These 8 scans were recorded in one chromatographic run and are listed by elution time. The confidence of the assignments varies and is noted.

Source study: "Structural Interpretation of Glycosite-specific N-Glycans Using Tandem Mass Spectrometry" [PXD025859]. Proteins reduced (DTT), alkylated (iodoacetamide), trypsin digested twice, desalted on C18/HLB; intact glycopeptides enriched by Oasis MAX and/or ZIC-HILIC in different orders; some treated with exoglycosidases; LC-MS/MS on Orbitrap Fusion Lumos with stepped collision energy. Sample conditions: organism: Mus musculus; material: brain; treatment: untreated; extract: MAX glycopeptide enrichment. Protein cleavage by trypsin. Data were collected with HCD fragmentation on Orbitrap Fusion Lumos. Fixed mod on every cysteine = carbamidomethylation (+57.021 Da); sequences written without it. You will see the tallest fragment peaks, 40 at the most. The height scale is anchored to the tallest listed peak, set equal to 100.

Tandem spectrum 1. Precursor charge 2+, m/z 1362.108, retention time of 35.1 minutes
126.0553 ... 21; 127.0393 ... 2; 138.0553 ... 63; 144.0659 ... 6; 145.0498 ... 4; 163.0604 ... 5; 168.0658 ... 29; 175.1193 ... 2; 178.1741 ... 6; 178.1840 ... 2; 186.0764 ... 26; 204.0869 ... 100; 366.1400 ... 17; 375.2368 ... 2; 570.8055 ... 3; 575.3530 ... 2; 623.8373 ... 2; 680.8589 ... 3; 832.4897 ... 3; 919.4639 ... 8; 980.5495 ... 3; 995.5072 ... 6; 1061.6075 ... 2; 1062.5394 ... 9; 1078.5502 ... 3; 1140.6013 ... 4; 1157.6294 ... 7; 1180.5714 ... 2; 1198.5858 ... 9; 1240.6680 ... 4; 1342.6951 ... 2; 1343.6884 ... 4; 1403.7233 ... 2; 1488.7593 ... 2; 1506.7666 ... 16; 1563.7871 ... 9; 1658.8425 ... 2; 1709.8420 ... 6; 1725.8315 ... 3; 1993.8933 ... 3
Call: NPNGTVTVISR, glycosylated (about 1566 Da of glycan, composition uncertain) (prob. 90%)
Fragment ions:
138.0553  ox HexNAc fragment
144.0659  ox HexNAc fragment
168.0658  ox HexNAc-2H2O
175.1193  y_1
186.0764  ox HexNAc-H2O
204.0869  ox HexNAc
366.1400  ox HexHexNAc
375.2368  y_3
575.3530  y_5
680.8589  Y1^2+
832.4897  y_8
1157.6294  Y0
1506.7666  Y1+Fuc
1563.7871  Y2
1709.8420  Y2+Fuc
1725.8315  Y3

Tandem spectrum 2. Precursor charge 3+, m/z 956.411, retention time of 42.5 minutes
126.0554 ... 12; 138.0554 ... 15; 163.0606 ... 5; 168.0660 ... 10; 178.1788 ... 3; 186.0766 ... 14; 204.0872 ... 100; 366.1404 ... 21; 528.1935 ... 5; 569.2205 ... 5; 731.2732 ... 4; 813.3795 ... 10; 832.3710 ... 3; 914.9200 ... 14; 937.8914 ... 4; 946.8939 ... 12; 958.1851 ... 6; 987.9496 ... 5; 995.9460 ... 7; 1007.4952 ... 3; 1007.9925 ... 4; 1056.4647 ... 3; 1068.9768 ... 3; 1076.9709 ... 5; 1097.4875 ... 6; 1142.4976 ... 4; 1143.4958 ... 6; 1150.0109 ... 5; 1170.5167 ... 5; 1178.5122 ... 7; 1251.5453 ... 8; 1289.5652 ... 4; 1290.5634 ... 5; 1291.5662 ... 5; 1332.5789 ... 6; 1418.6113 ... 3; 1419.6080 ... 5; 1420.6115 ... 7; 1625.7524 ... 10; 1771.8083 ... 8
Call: unassigned

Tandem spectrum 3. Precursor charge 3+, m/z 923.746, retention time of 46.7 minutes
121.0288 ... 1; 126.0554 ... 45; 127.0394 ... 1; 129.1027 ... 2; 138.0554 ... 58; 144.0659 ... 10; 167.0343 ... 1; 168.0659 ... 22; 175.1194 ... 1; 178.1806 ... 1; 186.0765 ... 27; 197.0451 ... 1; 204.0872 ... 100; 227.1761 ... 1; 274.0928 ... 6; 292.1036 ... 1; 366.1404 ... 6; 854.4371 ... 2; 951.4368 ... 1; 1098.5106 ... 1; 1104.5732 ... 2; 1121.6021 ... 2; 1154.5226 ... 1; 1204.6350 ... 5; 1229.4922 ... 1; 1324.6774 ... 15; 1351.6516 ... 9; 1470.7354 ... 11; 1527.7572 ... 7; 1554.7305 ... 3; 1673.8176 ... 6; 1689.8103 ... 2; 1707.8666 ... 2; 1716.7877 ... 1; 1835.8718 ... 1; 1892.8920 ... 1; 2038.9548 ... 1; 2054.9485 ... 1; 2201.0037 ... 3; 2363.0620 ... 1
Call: LLFPTNSSSR carrying about 1648 Da of N-glycan of unsettled composition (prob. 90%)
Fragment ions:
138.0554  ox HexNAc fragment
144.0659  ox HexNAc fragment
168.0659  ox HexNAc-2H2O
175.1194  y_1
186.0765  ox HexNAc-H2O
204.0872  ox HexNAc
227.1761  b_2
366.1404  ox HexHexNAc
1121.6021  Y0
1324.6774  Y1
1470.7354  Y1+Fuc
1527.7572  Y2
1673.8176  Y2+Fuc
1689.8103  Y3

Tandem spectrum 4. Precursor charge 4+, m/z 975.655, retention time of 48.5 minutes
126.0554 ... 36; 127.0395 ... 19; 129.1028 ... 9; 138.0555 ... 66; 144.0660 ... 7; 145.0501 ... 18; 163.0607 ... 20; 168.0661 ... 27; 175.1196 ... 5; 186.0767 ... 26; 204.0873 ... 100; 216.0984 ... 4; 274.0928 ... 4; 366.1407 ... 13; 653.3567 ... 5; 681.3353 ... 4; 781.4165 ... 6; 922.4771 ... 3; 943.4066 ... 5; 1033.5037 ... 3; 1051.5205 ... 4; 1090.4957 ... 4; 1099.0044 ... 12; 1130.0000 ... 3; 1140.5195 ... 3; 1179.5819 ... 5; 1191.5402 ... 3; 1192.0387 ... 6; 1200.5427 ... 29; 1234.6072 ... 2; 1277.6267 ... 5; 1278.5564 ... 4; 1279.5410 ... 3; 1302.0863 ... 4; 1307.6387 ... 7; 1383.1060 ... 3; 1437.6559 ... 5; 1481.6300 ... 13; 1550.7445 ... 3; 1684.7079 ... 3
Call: SQTN(HexNAc2Hex8)LTDCPFHDQPHLMR (prob. 90%)
PTMs: an N-glycan of composition HexNAc2Hex8 on N4 | Formula: C156H247N31O80S2 | Calculated monoisotopic mass: 3898.5654 Da | Species: Mus musculus
Fragment ions:
138.0555  ox HexNAc fragment
144.0660  ox HexNAc fragment
168.0661  ox HexNAc-2H2O
175.1196  y_1
186.0767  ox HexNAc-H2O
204.0873  ox HexNAc
216.0984  b_2
366.1407  ox HexHexNAc
653.3567  y_5
781.4165  y_6
1033.5037  y_8
1099.0044  Y0^2+
1200.5427  Y1^2+
1277.6267  y_10
1302.0863  Y2^2+
1383.1060  Y3^2+
1437.6559  y_11

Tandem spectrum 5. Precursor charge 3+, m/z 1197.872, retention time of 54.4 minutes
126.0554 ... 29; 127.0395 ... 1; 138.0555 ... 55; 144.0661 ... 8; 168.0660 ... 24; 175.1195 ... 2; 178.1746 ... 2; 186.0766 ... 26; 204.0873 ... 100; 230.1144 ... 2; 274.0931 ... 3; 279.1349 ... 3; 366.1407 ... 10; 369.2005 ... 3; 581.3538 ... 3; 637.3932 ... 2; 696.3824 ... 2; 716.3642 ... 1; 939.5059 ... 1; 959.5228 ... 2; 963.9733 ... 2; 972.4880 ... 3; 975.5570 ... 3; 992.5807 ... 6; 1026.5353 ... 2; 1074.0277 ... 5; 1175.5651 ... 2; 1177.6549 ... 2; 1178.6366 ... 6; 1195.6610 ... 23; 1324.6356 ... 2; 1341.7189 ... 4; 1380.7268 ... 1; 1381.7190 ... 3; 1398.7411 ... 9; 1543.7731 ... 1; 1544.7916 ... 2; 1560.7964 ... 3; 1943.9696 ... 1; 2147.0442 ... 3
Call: TQLTCSLNSSGVDIVGHR with an N-glycan of about 1648 Da, composition not settled (prob. 90%)
Fragment ions:
138.0555  ox HexNAc fragment
144.0661  ox HexNAc fragment
168.0660  ox HexNAc-2H2O
175.1195  y_1
186.0766  ox HexNAc-H2O
204.0873  ox HexNAc
230.1144  b_2
366.1407  ox HexHexNAc
369.2005  y_3
581.3538  y_5
696.3824  y_6
939.5059  y_9
972.4880  Y0^2+
1026.5353  y_10
1074.0277  Y1^2+
1175.5651  Y2^2+
1943.9696  Y0
2147.0442  Y1

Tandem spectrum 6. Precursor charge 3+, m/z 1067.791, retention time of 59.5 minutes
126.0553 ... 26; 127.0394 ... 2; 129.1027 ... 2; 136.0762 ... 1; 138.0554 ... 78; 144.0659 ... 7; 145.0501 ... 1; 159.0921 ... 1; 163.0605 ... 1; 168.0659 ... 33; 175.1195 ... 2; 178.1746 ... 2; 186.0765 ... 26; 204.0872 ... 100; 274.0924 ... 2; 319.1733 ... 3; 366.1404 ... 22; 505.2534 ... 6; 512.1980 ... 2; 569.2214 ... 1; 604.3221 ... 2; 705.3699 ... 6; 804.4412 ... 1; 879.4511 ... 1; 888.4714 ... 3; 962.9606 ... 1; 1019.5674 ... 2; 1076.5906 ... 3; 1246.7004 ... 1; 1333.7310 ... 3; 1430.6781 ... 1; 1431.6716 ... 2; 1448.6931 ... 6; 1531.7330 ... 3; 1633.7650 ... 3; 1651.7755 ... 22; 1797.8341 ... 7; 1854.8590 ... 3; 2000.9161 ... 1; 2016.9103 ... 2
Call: ETWNNVTVWGSR, glycosylated (about 1753 Da of glycan, composition uncertain) (prob. 90%)
Fragment ions:
138.0554  ox HexNAc fragment
144.0659  ox HexNAc fragment
159.0921  Imm-W
168.0659  ox HexNAc-2H2O
175.1195  y_1
186.0765  ox HexNAc-H2O
204.0872  ox HexNAc
319.1733  y_3
366.1404  ox HexHexNAc
505.2534  y_4
512.1980  ox HexHexNAcFuc
604.3221  y_5
705.3699  y_6
804.4412  y_7
1448.6931  Y0
1651.7755  Y1
1797.8341  Y1+Fuc
1854.8590  Y2
2000.9161  Y2+Fuc
2016.9103  Y3

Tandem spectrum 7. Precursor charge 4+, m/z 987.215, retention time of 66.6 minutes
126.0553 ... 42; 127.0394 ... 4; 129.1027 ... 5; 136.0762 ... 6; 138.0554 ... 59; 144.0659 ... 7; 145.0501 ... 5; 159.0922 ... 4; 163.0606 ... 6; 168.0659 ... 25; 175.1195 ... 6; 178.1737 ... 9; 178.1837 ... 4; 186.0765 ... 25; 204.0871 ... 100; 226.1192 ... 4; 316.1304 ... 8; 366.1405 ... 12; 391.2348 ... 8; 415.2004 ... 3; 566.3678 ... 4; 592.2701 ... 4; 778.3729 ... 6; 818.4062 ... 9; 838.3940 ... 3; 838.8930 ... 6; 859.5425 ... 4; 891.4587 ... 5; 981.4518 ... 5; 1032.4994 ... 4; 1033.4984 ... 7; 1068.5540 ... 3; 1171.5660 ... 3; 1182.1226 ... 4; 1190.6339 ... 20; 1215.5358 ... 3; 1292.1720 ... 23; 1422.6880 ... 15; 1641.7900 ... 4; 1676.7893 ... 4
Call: none found

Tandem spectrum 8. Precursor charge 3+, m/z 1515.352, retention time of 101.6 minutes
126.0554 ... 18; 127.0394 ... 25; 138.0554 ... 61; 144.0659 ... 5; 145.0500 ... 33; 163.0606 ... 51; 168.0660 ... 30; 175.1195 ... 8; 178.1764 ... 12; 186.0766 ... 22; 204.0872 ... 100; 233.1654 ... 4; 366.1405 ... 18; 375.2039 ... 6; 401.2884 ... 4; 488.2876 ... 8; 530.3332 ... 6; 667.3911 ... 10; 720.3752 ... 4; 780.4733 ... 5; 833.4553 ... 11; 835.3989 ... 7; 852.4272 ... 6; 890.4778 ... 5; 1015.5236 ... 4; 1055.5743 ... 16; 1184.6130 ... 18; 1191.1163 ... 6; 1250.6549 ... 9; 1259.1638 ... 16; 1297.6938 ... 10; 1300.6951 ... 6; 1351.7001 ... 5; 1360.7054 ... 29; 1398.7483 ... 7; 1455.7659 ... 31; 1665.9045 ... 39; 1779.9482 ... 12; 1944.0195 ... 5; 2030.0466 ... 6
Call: FLNLSYNPIGTIEGSMLHELLR with an N-glycan of about 2027 Da, composition not settled (prob. 90%)
Fragment ions:
138.0554  ox HexNAc fragment
144.0659  ox HexNAc fragment
168.0660  ox HexNAc-2H2O
175.1195  y_1
186.0766  ox HexNAc-H2O
204.0872  ox HexNAc
233.1654  a_2
366.1405  ox HexHexNAc
375.2039  b_3
401.2884  y_3
488.2876  b_4
530.3332  y_4
667.3911  y_5
720.3752  b_6-H2O
780.4733  y_6
833.4553  y_15^2+
835.3989  b_7-NH3
852.4272  b_7
890.4778  y_16^2+
1015.5236  y_18^2+
1055.5743  y_9
1184.6130  y_10
1259.1638  Y0^2+
1297.6938  y_11
1360.7054  Y1^2+
1398.7483  y_12
1455.7659  y_13
1665.9045  y_15
1779.9482  y_16
2030.0466  y_18